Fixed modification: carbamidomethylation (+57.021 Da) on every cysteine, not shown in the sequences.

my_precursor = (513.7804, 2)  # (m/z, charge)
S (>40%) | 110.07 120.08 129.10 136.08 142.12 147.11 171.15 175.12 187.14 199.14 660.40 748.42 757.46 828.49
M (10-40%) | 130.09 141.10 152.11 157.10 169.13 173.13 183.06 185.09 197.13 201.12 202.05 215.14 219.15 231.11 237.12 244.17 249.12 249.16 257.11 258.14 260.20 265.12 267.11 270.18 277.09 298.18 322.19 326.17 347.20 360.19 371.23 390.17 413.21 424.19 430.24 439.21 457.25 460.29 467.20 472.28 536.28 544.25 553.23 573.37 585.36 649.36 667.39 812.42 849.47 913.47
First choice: ITYIM[Oxidation]ELK, probability 99%
Modified residues: oxidation on M5 | Formula: C47H79N9O14S | Precursor mass error: -0.5 ppm | Matched intensity: 37% | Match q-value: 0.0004 | Precursor neutral mass: 1025.546 Da | Residues the ladder does not order: M5-E6
Assigned peaks:
ion	m/z
y1	147.11
y2	260.20
y4	536.28
y5	649.36
y6	812.42
y7	913.47
b2	215.14
y1-H2O	129.10
y1-NH3	130.09
y3-H2O	371.23
y4-CH4SO	472.28
y5-CH4SO	585.36
y6-CH4SO	748.42
y7-CH4SO	849.47
b2-H2O	197.13
b3-H2O	360.19
a2	187.14
internal IM[Oxidation]E	390.17
internal YIM[Oxidation]	424.19
internal YIM[Oxidation]E	553.23
imm. Y	136.08

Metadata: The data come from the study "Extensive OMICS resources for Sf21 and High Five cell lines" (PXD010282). Species in the dataset: Spodoptera frugiperda and Trichoplusia ni. Sample details: strain: Sf21; material: cells; extract: tryptic peptides, high pH reversed-phase prefractionated; method: MaxQuant Andromeda peak list, HCD FTMS. enzyme=trypsin. Processing: isotope clusters collapsed and converted to charge 1; other peaks left as measured.